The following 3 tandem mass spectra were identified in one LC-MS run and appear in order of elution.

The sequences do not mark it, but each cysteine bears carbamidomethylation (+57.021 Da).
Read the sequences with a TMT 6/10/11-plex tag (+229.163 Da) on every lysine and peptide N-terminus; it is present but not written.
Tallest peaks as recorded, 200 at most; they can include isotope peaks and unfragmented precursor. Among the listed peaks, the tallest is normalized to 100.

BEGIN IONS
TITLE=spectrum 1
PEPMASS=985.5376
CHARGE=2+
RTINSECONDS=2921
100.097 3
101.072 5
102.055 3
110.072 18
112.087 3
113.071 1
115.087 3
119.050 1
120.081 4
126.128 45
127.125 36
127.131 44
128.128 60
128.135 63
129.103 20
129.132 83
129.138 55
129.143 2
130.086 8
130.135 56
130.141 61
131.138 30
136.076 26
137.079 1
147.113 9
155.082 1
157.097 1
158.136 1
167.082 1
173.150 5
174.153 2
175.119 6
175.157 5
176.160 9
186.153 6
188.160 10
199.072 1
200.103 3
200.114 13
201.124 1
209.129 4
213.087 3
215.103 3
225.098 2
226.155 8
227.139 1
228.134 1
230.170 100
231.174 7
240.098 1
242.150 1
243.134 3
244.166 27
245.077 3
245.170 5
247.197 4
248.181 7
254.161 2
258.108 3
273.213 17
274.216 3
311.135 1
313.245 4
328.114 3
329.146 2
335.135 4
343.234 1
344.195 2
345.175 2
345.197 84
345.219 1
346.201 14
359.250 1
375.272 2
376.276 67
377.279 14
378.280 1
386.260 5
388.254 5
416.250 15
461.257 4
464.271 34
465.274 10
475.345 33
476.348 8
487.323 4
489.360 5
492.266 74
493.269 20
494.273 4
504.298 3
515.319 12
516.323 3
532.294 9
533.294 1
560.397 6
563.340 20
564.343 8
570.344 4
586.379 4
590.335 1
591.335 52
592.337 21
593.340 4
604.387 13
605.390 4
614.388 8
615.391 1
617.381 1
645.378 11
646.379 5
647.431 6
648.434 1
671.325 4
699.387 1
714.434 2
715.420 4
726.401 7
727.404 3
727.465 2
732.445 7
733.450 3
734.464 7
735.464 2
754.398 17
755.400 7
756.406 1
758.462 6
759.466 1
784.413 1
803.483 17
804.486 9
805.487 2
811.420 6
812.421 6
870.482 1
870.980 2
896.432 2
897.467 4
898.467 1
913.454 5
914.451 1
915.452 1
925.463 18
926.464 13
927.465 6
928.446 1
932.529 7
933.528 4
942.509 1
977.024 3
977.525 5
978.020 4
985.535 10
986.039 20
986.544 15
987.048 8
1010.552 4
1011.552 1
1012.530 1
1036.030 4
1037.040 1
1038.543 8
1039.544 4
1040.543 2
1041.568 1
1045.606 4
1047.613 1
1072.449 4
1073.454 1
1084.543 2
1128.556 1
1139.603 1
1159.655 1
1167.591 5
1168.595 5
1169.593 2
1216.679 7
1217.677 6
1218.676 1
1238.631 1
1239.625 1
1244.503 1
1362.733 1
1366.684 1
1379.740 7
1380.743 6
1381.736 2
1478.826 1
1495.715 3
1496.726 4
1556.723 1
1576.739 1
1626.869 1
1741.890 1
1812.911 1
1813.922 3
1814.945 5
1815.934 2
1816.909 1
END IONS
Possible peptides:
- DFVYGNLEAQEVK (prob. 99%)
Calculated monoisotopic mass: 1969.0562 Da; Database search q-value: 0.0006; Neutral mass: 1969.061 Da; Order not shown by the fragments: none
Peaks accounted for: y(1) = 376.28, y(2) = 475.35, y(3) = 604.39, y(4) = 732.45, y(5) = 803.48, y(6) = 932.53, y(7) = 1045.61, y(8) = 1159.66, y(9) = 1216.68, y(10) = 1379.74, b(1) = 345.20, b(2) = 492.27, b(3) = 591.34, b(4) = 754.40, b(5) = 811.42, b(6) = 925.46, b(7) = 1038.54, b(8) = 1167.59, b(9) = 1238.63, b(10) = 1366.68, b(11) = 1495.72, y(1)-NH3 = 359.25, y(3)-H2O = 586.38, y(4)-H2O = 714.43, y(4)-NH3 = 715.42, a(2) = 464.27, a(3) = 563.34, a(4) = 726.40, a(6) = 897.47, a(7) = 1010.55, prec-NH3^2 = 977.02, prec^2 = 985.54, AQ internal = 200.10, NL internal = 228.13, QE-H2O internal = 240.10, LE internal = 243.13, QE internal = 258.11, EAQ-H2O internal = 311.14, EAQ internal = 329.15, YGN internal = 335.14, immonium Q = 101.07, immonium E = 102.06, immonium F = 120.08, immonium Y = 136.08, whole tag = 230.17, tag reporter = 126.13, tag reporter = 127.13, tag reporter = 127.13, tag reporter = 128.13, tag reporter = 128.14, tag reporter = 129.13, tag reporter = 129.14, tag reporter = 129.14, tag reporter = 130.14, tag reporter = 130.14, tag reporter = 131.14, immonium Y iso1 = 137.08, whole tag iso1 = 231.17, b(1) iso1 = 346.20, y(1) iso1 = 377.28, y(1) iso2 = 378.28, a(2) iso1 = 465.27, y(2) iso1 = 476.35, b(2) iso1 = 493.27, b(2) iso2 = 494.27, a(3) iso1 = 564.34, b(3) iso1 = 592.34, b(3) iso2 = 593.34, y(3) iso1 = 605.39, a(4) iso1 = 727.40, y(4) iso1 = 733.45, b(4) iso1 = 755.40, b(4) iso2 = 756.41, y(5) iso1 = 804.49, y(5) iso2 = 805.49, b(5) iso1 = 812.42, a(6) iso1 = 898.47, b(6) iso1 = 926.46, b(6) iso2 = 927.47, y(6) iso1 = 933.53, prec-NH3^2 iso1 = 977.53, prec-NH3^2 iso2 = 978.02, prec^2 iso1 = 986.04, prec^2 iso2 = 986.54, prec^2 iso3 = 987.05, a(7) iso1 = 1011.55, b(7) iso1 = 1039.54, b(7) iso2 = 1040.54, b(8) iso1 = 1168.60, b(8) iso2 = 1169.59, y(9) iso1 = 1217.68, y(9) iso2 = 1218.68, b(9) iso1 = 1239.63, y(10) iso1 = 1380.74, y(10) iso2 = 1381.74, b(11) iso1 = 1496.73

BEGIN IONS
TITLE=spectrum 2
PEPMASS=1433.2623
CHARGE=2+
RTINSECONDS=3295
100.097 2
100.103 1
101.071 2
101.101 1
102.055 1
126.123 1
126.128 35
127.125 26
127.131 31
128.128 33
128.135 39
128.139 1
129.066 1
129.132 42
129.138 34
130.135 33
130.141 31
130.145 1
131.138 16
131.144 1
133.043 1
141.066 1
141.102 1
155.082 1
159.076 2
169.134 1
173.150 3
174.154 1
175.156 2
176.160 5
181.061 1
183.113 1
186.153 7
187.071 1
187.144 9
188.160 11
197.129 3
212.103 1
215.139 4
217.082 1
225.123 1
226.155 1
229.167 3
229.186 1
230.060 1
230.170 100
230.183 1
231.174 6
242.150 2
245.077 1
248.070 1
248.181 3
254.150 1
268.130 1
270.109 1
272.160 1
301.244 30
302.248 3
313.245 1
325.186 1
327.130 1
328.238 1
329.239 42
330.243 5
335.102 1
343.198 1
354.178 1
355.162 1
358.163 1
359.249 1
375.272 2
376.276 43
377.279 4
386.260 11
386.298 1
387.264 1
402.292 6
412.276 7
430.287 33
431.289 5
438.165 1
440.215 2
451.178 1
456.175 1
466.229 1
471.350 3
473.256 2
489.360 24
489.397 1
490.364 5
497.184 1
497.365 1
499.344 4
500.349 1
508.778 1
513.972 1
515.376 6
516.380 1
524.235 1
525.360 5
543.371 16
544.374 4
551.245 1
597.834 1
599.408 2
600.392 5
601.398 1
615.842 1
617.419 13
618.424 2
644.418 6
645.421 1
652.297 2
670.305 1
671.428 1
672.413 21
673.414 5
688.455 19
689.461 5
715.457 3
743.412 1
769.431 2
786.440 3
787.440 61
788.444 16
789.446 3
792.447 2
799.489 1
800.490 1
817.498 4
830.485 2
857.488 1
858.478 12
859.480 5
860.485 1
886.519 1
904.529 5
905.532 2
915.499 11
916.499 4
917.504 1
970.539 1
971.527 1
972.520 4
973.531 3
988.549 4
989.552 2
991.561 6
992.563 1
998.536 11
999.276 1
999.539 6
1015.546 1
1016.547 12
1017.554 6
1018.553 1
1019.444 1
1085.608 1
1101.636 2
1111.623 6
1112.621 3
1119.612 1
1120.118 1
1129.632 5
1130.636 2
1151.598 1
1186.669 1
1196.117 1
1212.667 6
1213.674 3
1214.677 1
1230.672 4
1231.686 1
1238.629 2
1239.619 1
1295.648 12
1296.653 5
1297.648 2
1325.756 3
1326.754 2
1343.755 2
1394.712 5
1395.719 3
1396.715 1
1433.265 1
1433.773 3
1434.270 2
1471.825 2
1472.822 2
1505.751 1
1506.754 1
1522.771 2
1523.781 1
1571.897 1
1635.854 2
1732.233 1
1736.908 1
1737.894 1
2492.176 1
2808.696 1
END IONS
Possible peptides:
- VTLEDAGTITLQVGSCSSEAQLK (prob. 90%)
Calculated monoisotopic mass: 2864.5207 Da; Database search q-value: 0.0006; Neutral mass: 2864.510 Da; Order not shown by the fragments: none
Peaks accounted for: y(1) = 376.28, y(2) = 489.36, y(3) = 617.42, y(4) = 688.46, y(5) = 817.50, y(6) = 904.53, y(7) = 991.56, y(8) = 1151.60, y(9) = 1238.63, y(10) = 1295.65, y(11) = 1394.71, y(12) = 1522.77, y(13) = 1635.85, y(14) = 1736.91, b(1) = 329.24, b(2) = 430.29, b(3) = 543.37, b(4) = 672.41, b(5) = 787.44, b(6) = 858.48, b(7) = 915.50, b(8) = 1016.55, b(9) = 1129.63, b(10) = 1230.67, b(11) = 1343.76, b(12) = 1471.83, y(1)-NH3 = 359.25, y(2)-H2O = 471.35, y(3)-H2O = 599.41, y(3)-NH3 = 600.39, y(4)-NH3 = 671.43, y(5)-H2O = 799.49, y(6)-H2O = 886.52, y(12)-NH3 = 1505.75, b(2)-H2O = 412.28, b(3)-H2O = 525.36, b(5)-H2O = 769.43, b(8)-H2O = 998.54, b(9)-H2O = 1111.62, b(10)-H2O = 1212.67, b(11)-H2O = 1325.76, a(1) = 301.24, a(2) = 402.29, a(3) = 515.38, a(4) = 644.42, a(6) = 830.49, a(8) = 988.55, a(9) = 1101.64, prec^2 = 1433.27, AG internal = 129.07, GT-H2O internal = 141.07, GT internal = 159.08, DA internal = 187.07, TL-CO internal = 187.14, TL-H2O internal = 197.13, TL internal = 215.14, SE internal = 217.08, SC-H2O internal = 230.06, LQ internal = 242.15, ED internal = 245.08, SC internal = 248.07, GTI-H2O internal = 254.15, GTI internal = 272.16, TLQ-H2O internal = 325.19, SCS internal = 335.10, TLQ internal = 343.20, LED internal = 358.16, immonium Q = 101.07, immonium E = 102.06, immonium C(cam) = 133.04, whole tag = 230.17, tag reporter = 126.12, tag reporter = 126.13, tag reporter = 127.13, tag reporter = 127.13, tag reporter = 128.13, tag reporter = 128.14, tag reporter = 128.14, tag reporter = 129.13, tag reporter = 129.14, tag reporter = 130.14, tag reporter = 130.14, tag reporter = 130.15, tag reporter = 131.14, tag reporter = 131.14, whole tag iso1 = 231.17, a(1) iso1 = 302.25, b(1) iso1 = 330.24, y(1) iso1 = 377.28, b(2) iso1 = 431.29, y(2) iso1 = 490.36, a(3) iso1 = 516.38, b(3) iso1 = 544.37, y(3)-NH3 iso1 = 601.40, y(3) iso1 = 618.42, a(4) iso1 = 645.42, b(4) iso1 = 673.41, y(4) iso1 = 689.46, b(5) iso1 = 788.44, b(5) iso2 = 789.45, y(5)-H2O iso1 = 800.49, b(6) iso1 = 859.48, b(6) iso2 = 860.49, y(6) iso1 = 905.53, b(7) iso1 = 916.50, b(7) iso2 = 917.50, a(8) iso1 = 989.55, y(7) iso1 = 992.56, b(8)-H2O iso1 = 999.54, b(8) iso1 = 1017.55, b(8) iso2 = 1018.55, b(9)-H2O iso1 = 1112.62, b(9) iso1 = 1130.64, b(10)-H2O iso1 = 1213.67, b(10)-H2O iso2 = 1214.68, b(10) iso1 = 1231.69, y(10) iso1 = 1296.65, y(10) iso2 = 1297.65, b(11)-H2O iso1 = 1326.75, y(11) iso1 = 1395.72, y(11) iso2 = 1396.72, prec^2 iso1 = 1433.77, prec^2 iso2 = 1434.27, b(12) iso1 = 1472.82, y(12)-NH3 iso1 = 1506.75, y(12) iso1 = 1523.78

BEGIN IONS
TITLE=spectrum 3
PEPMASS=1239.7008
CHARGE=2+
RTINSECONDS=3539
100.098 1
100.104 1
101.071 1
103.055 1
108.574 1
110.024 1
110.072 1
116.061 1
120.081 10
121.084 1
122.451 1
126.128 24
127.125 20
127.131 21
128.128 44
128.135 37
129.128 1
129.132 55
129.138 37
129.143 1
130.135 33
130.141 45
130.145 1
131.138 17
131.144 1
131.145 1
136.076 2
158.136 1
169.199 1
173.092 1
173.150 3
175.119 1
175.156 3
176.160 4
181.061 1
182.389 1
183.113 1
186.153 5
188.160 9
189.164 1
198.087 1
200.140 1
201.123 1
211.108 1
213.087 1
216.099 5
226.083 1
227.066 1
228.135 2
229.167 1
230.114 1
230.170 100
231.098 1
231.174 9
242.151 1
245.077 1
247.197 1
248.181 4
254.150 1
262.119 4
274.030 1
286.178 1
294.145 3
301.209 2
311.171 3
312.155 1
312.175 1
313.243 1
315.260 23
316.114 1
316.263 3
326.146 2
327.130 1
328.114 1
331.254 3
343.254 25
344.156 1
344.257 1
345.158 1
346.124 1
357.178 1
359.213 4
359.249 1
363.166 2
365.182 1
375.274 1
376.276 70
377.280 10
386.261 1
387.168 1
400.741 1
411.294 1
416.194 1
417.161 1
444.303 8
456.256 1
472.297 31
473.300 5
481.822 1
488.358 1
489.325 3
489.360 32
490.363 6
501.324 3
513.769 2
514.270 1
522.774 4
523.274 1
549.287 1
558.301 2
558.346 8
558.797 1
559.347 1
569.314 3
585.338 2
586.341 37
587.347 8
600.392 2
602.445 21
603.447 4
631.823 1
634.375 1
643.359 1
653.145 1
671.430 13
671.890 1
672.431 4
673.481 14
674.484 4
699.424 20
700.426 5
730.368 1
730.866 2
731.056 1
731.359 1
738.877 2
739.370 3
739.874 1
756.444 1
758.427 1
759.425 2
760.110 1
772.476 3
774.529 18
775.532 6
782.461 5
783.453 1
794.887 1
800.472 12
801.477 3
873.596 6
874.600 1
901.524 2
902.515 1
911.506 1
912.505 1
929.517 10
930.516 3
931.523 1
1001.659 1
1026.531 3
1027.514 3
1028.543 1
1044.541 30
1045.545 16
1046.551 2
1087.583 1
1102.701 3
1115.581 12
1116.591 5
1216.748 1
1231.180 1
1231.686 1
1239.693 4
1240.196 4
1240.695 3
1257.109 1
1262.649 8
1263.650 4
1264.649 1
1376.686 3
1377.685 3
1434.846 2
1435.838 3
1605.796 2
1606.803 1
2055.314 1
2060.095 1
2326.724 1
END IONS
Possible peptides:
- IENLTEDAFNTQVTALIK (prob. 99%)
Calculated monoisotopic mass: 2477.3783 Da; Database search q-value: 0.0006; Neutral mass: 2477.387 Da; Order not shown by the fragments: none
Peaks accounted for: y(1) = 376.28, y(2) = 489.36, y(3) = 602.45, y(4) = 673.48, y(5) = 774.53, y(6) = 873.60, y(7) = 1001.66, y(8) = 1102.70, y(9) = 1216.75, y(11) = 1434.85, b(1) = 343.25, b(2) = 472.30, b(3) = 586.34, b(4) = 699.42, b(5) = 800.47, b(6) = 929.52, b(7) = 1044.54, b(8) = 1115.58, b(9) = 1262.65, b(10) = 1376.69, b(12) = 1605.80, y(1)-NH3 = 359.25, b(3)-NH3 = 569.31, b(5)-H2O = 782.46, b(6)-H2O = 911.51, b(7)-H2O = 1026.53, b(7)-NH3 = 1027.51, a(1) = 315.26, a(2) = 444.30, a(3) = 558.35, a(4) = 671.43, a(5) = 772.48, a(6) = 901.52, a(8) = 1087.58, prec-NH3^2 = 1231.18, prec^2 = 1239.69, TA internal = 173.09, VT-H2O internal = 183.11, NT-H2O internal = 198.09, NL-CO internal = 200.14, VT internal = 201.12, TE-H2O internal = 213.09, NT internal = 216.10, ED-H2O internal = 227.07, NL internal = 228.14, TQ internal = 230.11, TE internal = 231.10, ED internal = 245.08, FN internal = 262.12, TAL internal = 286.18, EDA internal = 316.11, NTQ-H2O internal = 326.15, TED-H2O internal = 328.11, NTQ internal = 344.16, FNT-H2O internal = 345.16, TED internal = 346.12, ENL internal = 357.18, FNT internal = 363.17, TEDA internal = 417.16, immonium Q = 101.07, immonium F = 120.08, whole tag = 230.17, tag reporter = 126.13, tag reporter = 127.13, tag reporter = 127.13, tag reporter = 128.13, tag reporter = 128.14, tag reporter = 129.13, tag reporter = 129.13, tag reporter = 129.14, tag reporter = 129.14, tag reporter = 130.14, tag reporter = 130.14, tag reporter = 130.15, tag reporter = 131.14, tag reporter = 131.14, tag reporter = 131.15, immonium F iso1 = 121.08, whole tag iso1 = 231.17, a(1) iso1 = 316.26, b(1) iso1 = 344.26, y(1) iso1 = 377.28, b(2) iso1 = 473.30, y(2) iso1 = 490.36, a(3) iso1 = 559.35, b(3) iso1 = 587.35, y(3) iso1 = 603.45, a(4) iso1 = 672.43, y(4) iso1 = 674.48, b(4) iso1 = 700.43, y(5) iso1 = 775.53, b(5) iso1 = 801.48, y(6) iso1 = 874.60, b(6)-H2O iso1 = 912.51, b(6) iso1 = 930.52, b(6) iso2 = 931.52, b(7) iso1 = 1045.55, b(7) iso2 = 1046.55, b(8) iso1 = 1116.59, prec-NH3^2 iso1 = 1231.69, prec^2 iso1 = 1240.20, prec^2 iso2 = 1240.70, b(9) iso1 = 1263.65, b(9) iso2 = 1264.65, b(10) iso1 = 1377.69, b(12) iso1 = 1606.80

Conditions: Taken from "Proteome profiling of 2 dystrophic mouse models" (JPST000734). The sample derives from Mus musculus. Conditions of this sample: strain: C57BL/6 background; material: tibialis anterior muscle; health: mixed: healthy and Duchenne muscular dystrophy models; multiplexed genotypes: wild type, mdx, mdx52 (3 mice each); fraction: IEF fraction 24. The enzyme used for digestion was trypsin. Precursors were fragmented using HCD; instrument: Q Exactive.